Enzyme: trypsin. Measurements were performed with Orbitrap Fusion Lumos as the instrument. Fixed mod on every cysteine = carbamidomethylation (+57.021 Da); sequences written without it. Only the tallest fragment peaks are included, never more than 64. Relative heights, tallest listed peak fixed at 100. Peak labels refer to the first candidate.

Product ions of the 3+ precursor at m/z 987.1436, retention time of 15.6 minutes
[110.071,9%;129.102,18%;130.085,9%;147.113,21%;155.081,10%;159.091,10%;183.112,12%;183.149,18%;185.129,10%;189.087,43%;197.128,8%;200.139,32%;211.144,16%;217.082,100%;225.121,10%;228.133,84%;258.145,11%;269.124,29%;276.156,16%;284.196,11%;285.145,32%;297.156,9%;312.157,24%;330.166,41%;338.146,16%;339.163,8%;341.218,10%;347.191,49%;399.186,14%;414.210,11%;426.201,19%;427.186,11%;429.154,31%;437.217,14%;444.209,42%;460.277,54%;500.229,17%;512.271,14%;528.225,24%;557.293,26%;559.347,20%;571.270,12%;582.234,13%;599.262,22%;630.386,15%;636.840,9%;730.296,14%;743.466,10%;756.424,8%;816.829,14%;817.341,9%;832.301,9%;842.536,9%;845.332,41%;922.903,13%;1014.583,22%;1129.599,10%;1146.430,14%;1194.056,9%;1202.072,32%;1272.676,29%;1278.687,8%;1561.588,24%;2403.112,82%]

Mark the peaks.
217.082 → b2+
228.133 → int(IN)
2403.112 → y22+
460.277 → y4+
347.191 → y3+
189.087 → a2+
444.209 → b4+
330.166 → b3+
1202.072 → y22++
200.139 → int(IN-CO)
429.154 → int(PGNC)
269.124 → int(PGN)
557.293 → b5+
528.225 → int(PGNCV)
312.157 → b3-H2O+
1014.583 → y10+
599.262 → int(PGNCVA)
147.113 → y1+
559.347 → y5+
426.201 → b4-H2O+
129.102 → y1-H2O+
183.149 → int(LP-CO)
211.144 → int(LP)
276.156 → y2+
630.386 → y6+
284.196 → int(VLA)
427.186 → b4-NH3+
258.145 → y2-H2O+
185.129 → int(LA)
159.091 → immonium W
341.218 → int(INL)
743.466 → y7+
155.081 → int(PG)
842.536 → y8+
130.085 → y1-NH3+

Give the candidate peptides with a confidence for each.
SEINLPGNCVAMDWDKDGDVLAVIAEK - near certain, 99%

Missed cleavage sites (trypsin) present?
1 found, after K16.

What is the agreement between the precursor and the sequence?
Calculated m/z 987.1440 implies an error of -0.5 ppm.

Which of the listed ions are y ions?
y1, y2, y3, y4, y5, y6, y7, y8, y10 and y22.

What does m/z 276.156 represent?
Assignment for m/z 276.156: y2+, i.e. the last 2 residues (EK), charge 1+.